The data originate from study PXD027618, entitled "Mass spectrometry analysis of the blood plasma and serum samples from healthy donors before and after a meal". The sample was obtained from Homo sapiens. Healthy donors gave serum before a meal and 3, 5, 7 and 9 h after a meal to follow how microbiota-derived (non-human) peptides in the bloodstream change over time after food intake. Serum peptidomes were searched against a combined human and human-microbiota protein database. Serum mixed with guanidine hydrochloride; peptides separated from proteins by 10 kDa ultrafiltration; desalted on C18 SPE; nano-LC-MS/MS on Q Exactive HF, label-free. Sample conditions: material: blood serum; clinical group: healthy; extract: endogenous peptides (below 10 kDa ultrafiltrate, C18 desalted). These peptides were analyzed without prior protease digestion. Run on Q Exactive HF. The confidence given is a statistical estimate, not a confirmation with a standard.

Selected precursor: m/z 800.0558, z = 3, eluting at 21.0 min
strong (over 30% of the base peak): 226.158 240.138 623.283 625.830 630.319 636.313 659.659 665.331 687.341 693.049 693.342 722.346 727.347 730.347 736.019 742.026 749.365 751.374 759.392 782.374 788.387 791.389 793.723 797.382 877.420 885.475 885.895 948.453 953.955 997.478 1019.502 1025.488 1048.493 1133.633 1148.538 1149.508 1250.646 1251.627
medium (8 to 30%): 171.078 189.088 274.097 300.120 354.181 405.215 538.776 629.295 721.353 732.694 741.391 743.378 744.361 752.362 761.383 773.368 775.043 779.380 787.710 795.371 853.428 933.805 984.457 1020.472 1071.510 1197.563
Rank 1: KEFTNQEAAEPKEVPAHSTEVG (prob. 90%)
Mods: none
Molecular formula: C103H160N28O38
Monoisotopic mass: 2397.1448 Da
Cleavages seen: 10 of 21
From protein: Leucine-rich repeat flightless-interacting protein 1 (LRRFIP1, Q32MZ4)
Position in protein: 474-495
Taxon: Homo sapiens
Observed mass: 2397.146 Da
Stretches of unproven order: K1-F3, T4-E7, A9-E10, E13-V14, P15-A16, T19-G22
Assignments: 240.138 is b2-H2O, 405.215 is b3, 623.283 is b11^2, 625.830 is y12^2, 629.295 is y6, 687.341 is b12^2, 730.347 is b6-H2O, 752.362 is y15-H2O^2, 761.383 is y15^2, 779.380 is y8-H2O, 797.382 is y8, 877.420 is b7, 948.453 is b8, 953.955 is b17^2, 997.478 is b18^2, 1025.488 is y10, 1148.538 is b10, 1250.646 is y12